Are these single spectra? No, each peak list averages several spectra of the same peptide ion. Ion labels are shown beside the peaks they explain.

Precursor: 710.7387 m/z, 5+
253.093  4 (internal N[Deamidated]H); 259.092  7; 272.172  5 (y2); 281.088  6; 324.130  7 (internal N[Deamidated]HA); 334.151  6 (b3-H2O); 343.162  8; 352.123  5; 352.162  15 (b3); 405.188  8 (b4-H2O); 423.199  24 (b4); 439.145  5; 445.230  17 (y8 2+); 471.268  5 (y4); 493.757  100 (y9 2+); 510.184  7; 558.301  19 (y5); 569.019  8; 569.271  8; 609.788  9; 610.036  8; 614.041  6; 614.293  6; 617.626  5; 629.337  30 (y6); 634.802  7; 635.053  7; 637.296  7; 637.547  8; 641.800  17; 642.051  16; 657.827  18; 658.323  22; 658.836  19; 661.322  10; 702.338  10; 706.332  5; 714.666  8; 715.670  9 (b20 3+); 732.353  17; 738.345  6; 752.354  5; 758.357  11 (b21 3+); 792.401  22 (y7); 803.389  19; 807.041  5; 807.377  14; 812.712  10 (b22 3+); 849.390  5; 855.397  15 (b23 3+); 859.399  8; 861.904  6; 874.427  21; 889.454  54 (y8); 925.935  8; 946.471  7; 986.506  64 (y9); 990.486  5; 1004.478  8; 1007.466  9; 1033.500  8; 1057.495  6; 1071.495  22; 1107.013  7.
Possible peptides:
  VN[Deamidated]HAPAN[Deamidated]AQEHEAARPSPQHQYQPPYASAQPR: 0.90
PTMs: deamidation on N2 and deamidation on N7
Calculated monoisotopic mass: 3548.6570 Da
Intensity explained: 50%
Bond coverage: 12 of 31
Protein: Cell division protein ZipA (zipA, P77173)
Order taken from the database: V1-H3, P5-H20, A29-Q30, P31-R32

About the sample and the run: Sample source (organism): Escherichia coli. Fragment ions were generated by HCD.